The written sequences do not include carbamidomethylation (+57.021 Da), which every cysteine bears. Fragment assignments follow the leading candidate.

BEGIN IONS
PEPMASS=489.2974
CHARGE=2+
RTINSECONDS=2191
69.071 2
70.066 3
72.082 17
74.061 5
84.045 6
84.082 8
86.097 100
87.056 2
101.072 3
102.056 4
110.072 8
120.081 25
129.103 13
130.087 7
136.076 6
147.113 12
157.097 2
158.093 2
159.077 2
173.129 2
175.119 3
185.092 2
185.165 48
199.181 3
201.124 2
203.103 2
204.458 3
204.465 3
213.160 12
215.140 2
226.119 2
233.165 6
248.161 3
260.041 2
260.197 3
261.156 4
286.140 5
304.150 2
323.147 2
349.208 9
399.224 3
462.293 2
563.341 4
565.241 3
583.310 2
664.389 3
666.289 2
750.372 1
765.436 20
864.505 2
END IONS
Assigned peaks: 147.11 y1, 248.16 y2, 349.21 y3, 462.29 y4, 563.34 y5, 664.39 y6, 765.44 y7, 864.51 y8, 213.16 b2, 129.10 y1-18, 130.09 y1-17, 185.17 a2, 173.13 int(VT-28), 185.09 int(TT-18), 201.12 int(VT), 203.10 int(TT), 215.14 int(TI), 286.14 int(TTT-18), 304.15 int(TTT), 72.08 immonium V, 74.06 immonium T, 84.08 immonium K-17, 86.10 immonium L/I
Rank 1: IVTTTITTK
Estimated confidence: confident
Formula: C43H80N10O15
Intensity explained: 73%
Cleavages seen: 8 of 8
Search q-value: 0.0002

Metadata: Proteins were subjected to digestion with trypsin. The measurements were made on Q Exactive.